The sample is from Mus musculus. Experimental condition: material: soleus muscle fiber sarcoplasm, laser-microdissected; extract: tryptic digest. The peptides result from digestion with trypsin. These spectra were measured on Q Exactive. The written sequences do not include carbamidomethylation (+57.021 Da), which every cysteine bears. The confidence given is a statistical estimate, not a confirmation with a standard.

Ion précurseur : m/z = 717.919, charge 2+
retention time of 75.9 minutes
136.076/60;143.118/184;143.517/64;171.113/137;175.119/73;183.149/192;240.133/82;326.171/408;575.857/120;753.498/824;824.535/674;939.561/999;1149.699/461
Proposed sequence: AVDPIDAPK(fo)VILR, probability 85%
Modified residues: formylation on K9
Formula: C65H111N17O19
Calculated mass: 1433.8242 Da
Share of listed intensity explained: 88%
Species: Mus musculus
Assigned peaks:
* 143.118 = a(2)
* 171.113 = b(2)
* 175.119 = y(1)
* 326.171 = int. DPI
* 753.498 = y(6)
* 824.535 = y(7)
* 939.561 = y(8)
* 1149.699 = y(10)